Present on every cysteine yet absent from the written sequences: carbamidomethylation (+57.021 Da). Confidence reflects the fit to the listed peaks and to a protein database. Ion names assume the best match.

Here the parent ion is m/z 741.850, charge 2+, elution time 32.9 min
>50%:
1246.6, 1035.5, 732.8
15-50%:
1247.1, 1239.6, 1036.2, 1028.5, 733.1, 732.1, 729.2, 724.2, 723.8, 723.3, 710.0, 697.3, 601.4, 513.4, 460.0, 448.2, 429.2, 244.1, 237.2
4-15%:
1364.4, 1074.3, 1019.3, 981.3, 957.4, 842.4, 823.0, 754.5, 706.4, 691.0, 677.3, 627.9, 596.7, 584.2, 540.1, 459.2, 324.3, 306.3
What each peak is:
244.1  y2
429.2  y4
729.2  y7
842.4  y8
957.4  y9
1028.5  y10
1246.6  y12
237.2  b2
324.3  b3
754.5  b7
1239.6  b12
732.8  parent-H2O++
Proposed peptide: VHSMADINGEGQPK, 99%
Formula: C61H99N19O22S; Calculated monoisotopic mass: 1481.6933 Da; Intensity explained: 39%; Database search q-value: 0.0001; Species: Prymnesium parvum; Neutral mass: 1481.685 Da; Residues the ladder does not order: V1-H2, N8-E10, G11-Q12, P13-K14

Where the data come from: Derived from Prymnesium parvum. Recorded for this sample: strain: 12B1; material: lyophilized cell pellet; extract: tryptic peptides (urea/SDS lysate). Cleavage enzyme: trypsin. The measurements used Orbitrap Fusion as the mass spectrometer and CID for fragmentation. Low-resolution MS/MS; allow 0.5 m/z on fragment masses.